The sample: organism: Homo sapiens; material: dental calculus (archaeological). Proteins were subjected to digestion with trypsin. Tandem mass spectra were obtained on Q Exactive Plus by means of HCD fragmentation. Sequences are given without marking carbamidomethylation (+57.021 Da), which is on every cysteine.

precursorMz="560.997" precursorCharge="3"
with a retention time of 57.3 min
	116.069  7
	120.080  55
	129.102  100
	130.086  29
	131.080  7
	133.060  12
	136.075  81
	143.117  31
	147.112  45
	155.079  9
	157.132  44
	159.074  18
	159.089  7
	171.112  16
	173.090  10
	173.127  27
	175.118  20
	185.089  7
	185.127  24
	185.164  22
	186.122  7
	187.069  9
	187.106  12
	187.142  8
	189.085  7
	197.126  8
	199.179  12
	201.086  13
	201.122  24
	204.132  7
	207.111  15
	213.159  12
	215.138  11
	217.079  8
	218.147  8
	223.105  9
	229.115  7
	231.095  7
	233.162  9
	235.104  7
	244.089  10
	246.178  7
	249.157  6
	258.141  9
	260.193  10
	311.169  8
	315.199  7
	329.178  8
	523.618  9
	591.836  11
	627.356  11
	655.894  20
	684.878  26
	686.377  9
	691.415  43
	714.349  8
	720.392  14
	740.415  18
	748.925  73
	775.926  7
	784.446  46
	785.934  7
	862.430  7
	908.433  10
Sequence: LAN(deam)ASVGRVVIERPAK [0.90]
Modifications: deamidation on N3 | Molecular formula: C73H129N23O22 | Precursor neutral mass: 1679.969 Da
Explained peaks: 129.102 y1-H2O+, 748.925 y14++, 784.446 y15++, 147.112 y1+, 157.132 a2+, 691.415 y13++, 130.086 y1-NH3+, 185.127 b2+, 201.122 y2-NH3+, 655.894 y12++, 740.415 y14-NH3++, 258.141 internal ASV, 218.147 y2+, 775.926 y15-NH3++, 315.199 y3+